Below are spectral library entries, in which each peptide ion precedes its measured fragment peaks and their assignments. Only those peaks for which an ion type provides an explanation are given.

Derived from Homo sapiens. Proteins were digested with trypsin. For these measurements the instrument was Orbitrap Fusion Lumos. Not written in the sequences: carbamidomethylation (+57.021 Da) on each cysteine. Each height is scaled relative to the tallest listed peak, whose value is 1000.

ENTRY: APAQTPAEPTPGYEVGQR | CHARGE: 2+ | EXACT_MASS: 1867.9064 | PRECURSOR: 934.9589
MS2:
1501.726, 150 = y14
1400.680, 1000 = y13
1303.632, 127 = y12
1232.590, 95 = y11
1103.549, 758 = y10
905.455, 157 = y8
888.420, 56 = y8-NH3
766.377, 42 = b8
751.362, 49 = y6
469.242, 154 = b5
459.269, 90 = y4
451.232, 62 = b5-H2O
441.246, 75 = a5
368.193, 127 = b4
360.201, 63 = y3
298.138, 52 = internal PAE
297.155, 200 = internal PAQ
240.133, 52 = b3
222.122, 44 = b3-H2O
169.097, 133 = b2
$$$$
Estimated probability: 0.99